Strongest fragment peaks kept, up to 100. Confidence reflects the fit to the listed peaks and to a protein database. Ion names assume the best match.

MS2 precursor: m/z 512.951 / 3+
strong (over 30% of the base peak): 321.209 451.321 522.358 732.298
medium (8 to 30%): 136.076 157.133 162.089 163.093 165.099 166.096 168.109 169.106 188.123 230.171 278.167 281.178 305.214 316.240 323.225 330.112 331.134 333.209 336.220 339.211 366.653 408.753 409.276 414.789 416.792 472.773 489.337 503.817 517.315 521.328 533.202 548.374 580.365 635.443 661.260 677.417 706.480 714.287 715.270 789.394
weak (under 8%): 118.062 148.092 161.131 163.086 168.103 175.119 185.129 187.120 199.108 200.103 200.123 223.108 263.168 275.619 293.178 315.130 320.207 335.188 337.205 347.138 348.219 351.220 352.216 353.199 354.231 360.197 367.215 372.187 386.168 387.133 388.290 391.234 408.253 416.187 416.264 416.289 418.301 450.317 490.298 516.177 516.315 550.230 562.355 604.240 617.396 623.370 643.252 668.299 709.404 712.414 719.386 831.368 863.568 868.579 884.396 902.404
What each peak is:
200.10	b2+
305.21	intact tag
315.13	internal GEQ
330.11	b3-NH3+
347.14	b3+
386.17	internal GEQA
387.13	b4-NH3+
451.32	y1+
516.18	b5-NH3+
522.36	y2+
533.20	b5+
635.44	y3+
643.25	b6-H2O+
661.26	b6+
668.30	b7-CH4SO+
706.48	y4+
714.29	b7-H2O+
715.27	b7-NH3+
732.30	b7+
831.37	b8+
884.40	b9-H2O+
902.40	b9+
Sequence: QAM(+15.99)GEQAVALAK(+304.21) 0.99
Share of listed intensity explained: 34%; Bond coverage: 9 of 11; Source protein: Propionyl-CoA carboxylase alpha chain, mitochondrial (Pcca, Q91ZA3); Location: 310-321; Stretches of unproven order: Q1-A2, G4-E5

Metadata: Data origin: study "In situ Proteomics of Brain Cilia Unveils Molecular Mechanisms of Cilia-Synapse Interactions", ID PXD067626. The biological source of the sample is Mus musculus. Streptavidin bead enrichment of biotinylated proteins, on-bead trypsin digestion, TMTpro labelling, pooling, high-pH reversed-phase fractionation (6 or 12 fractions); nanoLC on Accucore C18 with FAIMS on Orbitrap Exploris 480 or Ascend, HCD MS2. Experimental condition: extract: streptavidin-enriched biotinylated proteins; fraction: fraction 2. The digest was prepared with trypsin. MS2 fragmentation method: HCD.